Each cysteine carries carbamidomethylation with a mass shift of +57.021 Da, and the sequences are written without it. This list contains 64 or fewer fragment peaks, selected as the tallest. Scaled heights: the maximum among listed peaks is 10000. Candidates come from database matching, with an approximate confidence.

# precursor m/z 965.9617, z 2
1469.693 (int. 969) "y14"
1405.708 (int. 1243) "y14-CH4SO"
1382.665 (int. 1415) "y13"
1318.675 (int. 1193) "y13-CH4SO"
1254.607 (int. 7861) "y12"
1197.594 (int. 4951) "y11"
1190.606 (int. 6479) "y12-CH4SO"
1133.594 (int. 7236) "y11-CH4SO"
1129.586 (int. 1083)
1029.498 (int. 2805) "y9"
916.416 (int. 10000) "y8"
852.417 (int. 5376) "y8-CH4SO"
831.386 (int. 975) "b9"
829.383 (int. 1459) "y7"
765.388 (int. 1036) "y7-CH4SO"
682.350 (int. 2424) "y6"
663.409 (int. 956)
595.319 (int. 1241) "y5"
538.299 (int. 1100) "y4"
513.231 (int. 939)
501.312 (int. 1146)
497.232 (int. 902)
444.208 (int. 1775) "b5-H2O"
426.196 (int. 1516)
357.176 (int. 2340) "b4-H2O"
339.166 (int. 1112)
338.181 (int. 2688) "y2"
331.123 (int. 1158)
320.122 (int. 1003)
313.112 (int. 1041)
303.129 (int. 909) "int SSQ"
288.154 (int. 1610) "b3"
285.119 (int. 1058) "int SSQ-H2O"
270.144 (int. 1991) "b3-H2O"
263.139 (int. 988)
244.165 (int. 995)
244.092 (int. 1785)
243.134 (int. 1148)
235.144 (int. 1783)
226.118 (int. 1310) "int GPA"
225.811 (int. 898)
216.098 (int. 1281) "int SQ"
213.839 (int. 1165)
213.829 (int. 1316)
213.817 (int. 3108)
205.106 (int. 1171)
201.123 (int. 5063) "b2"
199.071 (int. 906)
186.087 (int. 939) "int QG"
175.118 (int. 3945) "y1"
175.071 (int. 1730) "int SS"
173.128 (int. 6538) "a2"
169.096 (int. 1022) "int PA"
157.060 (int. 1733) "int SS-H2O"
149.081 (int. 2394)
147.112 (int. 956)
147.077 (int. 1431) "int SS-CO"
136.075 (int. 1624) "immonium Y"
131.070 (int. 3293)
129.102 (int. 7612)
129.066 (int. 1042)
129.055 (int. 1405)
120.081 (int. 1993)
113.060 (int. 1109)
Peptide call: SLSSSSQGPALSM[+15.9949]SGSLYR, almost certain, 99%
Modified residues: oxidation on M13
Formula: C79H131N23O31S
Monoisotopic mass: 1929.9102 Da
Precursor error: -0.7 ppm
Explained intensity: 68%
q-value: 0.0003
Measured neutral mass: 1929.909 Da

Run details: The sample was obtained from Mus musculus. Experimental condition: strain: Fh1-/- clone 1 cell line; material: cells; genotype: Fh1 knockout; time: 48 hours culture; extract: RIME immunoprecipitation, on-bead tryptic digest. The digest was prepared with trypsin. The peptide ions were fragmented by HCD; the mass spectrometer was Q Exactive HF.